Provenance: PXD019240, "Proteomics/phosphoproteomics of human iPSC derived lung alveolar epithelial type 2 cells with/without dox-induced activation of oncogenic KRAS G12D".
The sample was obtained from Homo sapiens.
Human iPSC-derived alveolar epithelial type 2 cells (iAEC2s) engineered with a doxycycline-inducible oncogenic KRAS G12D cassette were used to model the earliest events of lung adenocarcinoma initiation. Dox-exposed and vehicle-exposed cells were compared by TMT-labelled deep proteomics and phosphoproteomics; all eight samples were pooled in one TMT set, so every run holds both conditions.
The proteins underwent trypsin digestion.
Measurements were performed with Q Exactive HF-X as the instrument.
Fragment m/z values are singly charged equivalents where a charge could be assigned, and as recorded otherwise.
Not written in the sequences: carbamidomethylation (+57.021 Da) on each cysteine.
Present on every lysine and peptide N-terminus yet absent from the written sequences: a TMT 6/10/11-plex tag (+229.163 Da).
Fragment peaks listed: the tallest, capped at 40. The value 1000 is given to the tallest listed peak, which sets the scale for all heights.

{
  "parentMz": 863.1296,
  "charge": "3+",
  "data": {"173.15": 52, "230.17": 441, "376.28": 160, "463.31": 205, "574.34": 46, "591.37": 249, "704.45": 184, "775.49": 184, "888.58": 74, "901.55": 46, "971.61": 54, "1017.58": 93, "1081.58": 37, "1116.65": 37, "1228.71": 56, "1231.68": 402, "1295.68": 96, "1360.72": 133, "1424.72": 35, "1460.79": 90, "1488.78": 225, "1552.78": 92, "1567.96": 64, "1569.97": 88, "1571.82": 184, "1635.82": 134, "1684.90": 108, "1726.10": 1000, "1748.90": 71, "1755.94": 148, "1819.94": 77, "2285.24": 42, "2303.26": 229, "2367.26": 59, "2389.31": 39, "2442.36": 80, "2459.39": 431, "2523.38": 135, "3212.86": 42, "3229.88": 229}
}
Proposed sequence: M(+15.99)SMKEVDEQM(+15.99)LAIQSK, weak; or MSM(+15.99)KEVDEQM(+15.99)LAIQSK, weak
Positional isomers that this scan does not fully resolve.
Neutral mass: 2586.367 Da
Peak labels for the leading candidate: intact tag at 230.17, y1+ at 376.28, y2+ at 463.31, y3-NH3+ at 574.34, y3+ at 591.37, y4+ at 704.45, y5+ at 775.49, y6+ at 888.58, y7-CH4SO+ at 971.61, b5-CH4SO+ at 1017.58, b5+ at 1081.58, b6-CH4SO+ at 1116.65, y9-CH4SO+ at 1228.71, b7-CH4SO+ at 1231.68, b7+ at 1295.68, b8-CH4SO+ at 1360.72, b8+ at 1424.72, b9-CH4SO+ at 1488.78, b9+ at 1552.78, b10-CH4SO+ at 1635.82, b11-CH4SO+ at 1748.90, b12-CH4SO+ at 1819.94